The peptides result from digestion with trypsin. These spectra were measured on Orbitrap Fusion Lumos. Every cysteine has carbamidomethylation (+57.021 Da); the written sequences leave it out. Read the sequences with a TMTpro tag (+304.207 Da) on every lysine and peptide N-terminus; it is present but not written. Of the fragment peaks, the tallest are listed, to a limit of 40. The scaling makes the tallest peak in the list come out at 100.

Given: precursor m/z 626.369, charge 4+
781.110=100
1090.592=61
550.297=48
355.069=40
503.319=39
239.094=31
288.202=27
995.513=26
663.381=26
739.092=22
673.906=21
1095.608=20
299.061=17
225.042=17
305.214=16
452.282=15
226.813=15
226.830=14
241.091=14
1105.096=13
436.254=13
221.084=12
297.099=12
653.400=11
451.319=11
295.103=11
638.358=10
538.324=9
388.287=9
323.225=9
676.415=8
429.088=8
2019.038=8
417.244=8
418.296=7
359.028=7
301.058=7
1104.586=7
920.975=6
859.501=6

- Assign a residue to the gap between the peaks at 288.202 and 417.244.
  The gap is 129.042, which matches glutamate (E), residue mass 129.043.

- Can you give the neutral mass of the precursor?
  2501.447 Da, which is the difference m/z − 1.00728 multiplied by 4.

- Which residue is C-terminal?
  R = arginine.

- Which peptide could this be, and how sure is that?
  * FWELDKPKEELR (confidence 99%)

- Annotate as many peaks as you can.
  288.202: y2, 417.244: y3, 538.324: y6(2+), 503.319: y7(3+), 452.282: b1, 638.358: b2, 995.513: b5, 739.092: b10(3+), 305.214: intact tag

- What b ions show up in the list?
  b1, b2, b5 and b10.

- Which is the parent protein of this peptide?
  Aerobactin siderophore biosynthesis protein iucB (iucB, Q6MMQ1), residues 179 to 190.

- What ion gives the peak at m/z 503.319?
  For m/z 503.319, the assignment is y7(3+): the last 7 residues (KPKEELR), charge 3+.